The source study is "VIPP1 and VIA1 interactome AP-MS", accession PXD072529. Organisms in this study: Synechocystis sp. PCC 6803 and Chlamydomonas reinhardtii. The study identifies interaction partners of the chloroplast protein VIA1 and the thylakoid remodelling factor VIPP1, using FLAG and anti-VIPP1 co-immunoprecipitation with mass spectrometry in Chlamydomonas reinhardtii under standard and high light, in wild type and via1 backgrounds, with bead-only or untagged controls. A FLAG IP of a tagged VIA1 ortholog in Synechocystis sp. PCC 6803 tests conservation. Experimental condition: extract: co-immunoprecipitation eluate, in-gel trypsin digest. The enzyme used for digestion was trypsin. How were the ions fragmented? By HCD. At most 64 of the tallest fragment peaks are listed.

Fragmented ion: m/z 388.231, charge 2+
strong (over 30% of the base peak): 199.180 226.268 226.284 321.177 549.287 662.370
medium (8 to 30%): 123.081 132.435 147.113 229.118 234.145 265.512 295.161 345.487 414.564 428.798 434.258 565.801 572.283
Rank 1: LLDLSSK, almost certain, 99%
Intensity explained: 57%
Backbone bonds with an ion: 6 of 6
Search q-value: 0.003
From protein: Uncharacterized protein (CHLRE_12g511400v5, A0A2K3D2J1)
Position in protein: 679-685
Protein's organism: Chlamydomonas reinhardtii
Ions assigned:
y1: 147.113
a2: 199.180
internal-LD: 229.118
y2: 234.145
y3: 321.177
y4: 434.258
y5: 549.287
y6: 662.370